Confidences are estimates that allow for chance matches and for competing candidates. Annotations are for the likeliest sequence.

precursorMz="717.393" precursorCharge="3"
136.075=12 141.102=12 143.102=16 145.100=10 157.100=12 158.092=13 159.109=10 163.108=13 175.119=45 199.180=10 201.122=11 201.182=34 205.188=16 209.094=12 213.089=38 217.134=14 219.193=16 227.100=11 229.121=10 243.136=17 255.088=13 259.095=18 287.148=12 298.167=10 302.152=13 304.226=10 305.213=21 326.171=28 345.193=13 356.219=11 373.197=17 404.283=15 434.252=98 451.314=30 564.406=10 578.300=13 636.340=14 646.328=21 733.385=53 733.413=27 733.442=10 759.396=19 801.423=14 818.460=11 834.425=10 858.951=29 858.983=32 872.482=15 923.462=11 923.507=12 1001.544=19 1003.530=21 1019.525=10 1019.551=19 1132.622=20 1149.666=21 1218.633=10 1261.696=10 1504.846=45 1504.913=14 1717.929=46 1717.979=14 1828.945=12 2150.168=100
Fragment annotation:
  158.092 y1-NH3
  175.119 y1
  305.213 whole tag
  326.171 internal PDL
  356.219 internal LLE
  434.252 b1
  636.340 y6
  646.328 b3
  733.413 y7
  858.983 y15(2+)
  872.482 y8-NH3
  1001.544 b6
  1019.551 y9-NH3
  1132.622 y10-NH3
  1149.666 y10
  1261.696 b8
  1504.846 y13
Call: (itraq8)-EPDLLELFRPFGAVSR
Assignment confidence: very likely, 90%
Lower-ranked matches: -
Molecular formula: C92[13C]7H156N25[15N]O27; Explained intensity: 35%; Backbone bonds with an ion: 7 of 15; Precursor neutral mass: 2149.157 Da

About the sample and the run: organism=Arachis hypogaea. Protein digestion was performed with trypsin. Mass spectrometer: TripleTOF 5600.